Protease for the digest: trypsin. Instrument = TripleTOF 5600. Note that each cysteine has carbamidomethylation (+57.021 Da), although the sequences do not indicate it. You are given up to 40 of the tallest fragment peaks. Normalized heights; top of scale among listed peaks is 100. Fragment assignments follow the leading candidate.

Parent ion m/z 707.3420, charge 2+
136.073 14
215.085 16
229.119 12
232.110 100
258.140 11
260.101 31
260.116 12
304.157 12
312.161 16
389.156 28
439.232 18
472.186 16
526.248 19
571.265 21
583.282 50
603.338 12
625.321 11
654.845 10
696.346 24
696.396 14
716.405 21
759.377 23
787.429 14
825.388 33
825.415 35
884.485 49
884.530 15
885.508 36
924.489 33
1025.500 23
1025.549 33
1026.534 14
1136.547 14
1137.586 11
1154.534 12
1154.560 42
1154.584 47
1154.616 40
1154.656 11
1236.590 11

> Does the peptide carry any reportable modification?
No.

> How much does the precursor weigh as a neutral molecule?
Neutral mass: 1412.669 Da; formula: (m/z − 1.00728) × 2.

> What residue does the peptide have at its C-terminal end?
K (lysine).

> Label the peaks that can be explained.
526.248 [y4], 583.282 [y5 +G], 696.346 [y6 +L], 825.388 [y7 +E], 1025.500 [y9 +TV], 1154.560 [y10 +E], 260.101 [b2 +CV], 389.156 [b3 +E], 258.140 [y2-H2O], 1136.547 [y10-H2O], 1236.590 [y11-NH3], 472.186 [b4-H2O], 571.265 [b5-H2O], 232.110 [a2], 136.073 [Y immonium]

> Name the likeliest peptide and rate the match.
CVETVELGSYEK (very strong)

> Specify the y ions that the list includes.
y4, y5, y6, y7, y9 and y10.

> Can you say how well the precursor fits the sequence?
Theoretical m/z 707.3319; mass error +14.2 ppm.